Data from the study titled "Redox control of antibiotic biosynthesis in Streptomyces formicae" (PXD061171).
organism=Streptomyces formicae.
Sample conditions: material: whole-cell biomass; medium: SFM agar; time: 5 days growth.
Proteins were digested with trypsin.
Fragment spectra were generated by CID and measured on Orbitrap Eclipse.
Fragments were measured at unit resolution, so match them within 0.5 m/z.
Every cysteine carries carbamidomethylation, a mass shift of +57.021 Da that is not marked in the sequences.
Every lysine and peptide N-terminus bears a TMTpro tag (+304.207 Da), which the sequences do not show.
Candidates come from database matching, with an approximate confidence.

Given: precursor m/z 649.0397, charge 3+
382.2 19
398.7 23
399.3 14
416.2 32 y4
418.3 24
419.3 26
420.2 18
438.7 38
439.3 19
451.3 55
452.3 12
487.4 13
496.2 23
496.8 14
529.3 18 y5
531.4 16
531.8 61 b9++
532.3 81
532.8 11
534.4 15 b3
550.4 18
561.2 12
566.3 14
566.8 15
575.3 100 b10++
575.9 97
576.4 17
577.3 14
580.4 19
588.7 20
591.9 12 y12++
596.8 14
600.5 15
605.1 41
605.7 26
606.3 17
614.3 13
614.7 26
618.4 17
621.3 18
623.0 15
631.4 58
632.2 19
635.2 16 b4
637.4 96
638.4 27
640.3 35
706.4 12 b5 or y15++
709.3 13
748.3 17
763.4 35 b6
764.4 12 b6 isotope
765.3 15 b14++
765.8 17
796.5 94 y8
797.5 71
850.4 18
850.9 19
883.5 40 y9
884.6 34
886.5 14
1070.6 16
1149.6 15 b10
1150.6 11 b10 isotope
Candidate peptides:
#1 GATTAGLDASPGLLGIAR, 0.90
Modifications: only the fixed ones
Precursor error: +0.4 ppm
Bonds covered: 7 of 17
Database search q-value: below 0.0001
From protein: Methyltransferase (KY5_6657, A0A291QJQ8)
Residues: 63-80
Measured neutral mass: 1944.097 Da
Order not fixed by the main ion series: G1-T3, A5-G6, L7-A9, P11-L13, G15-R18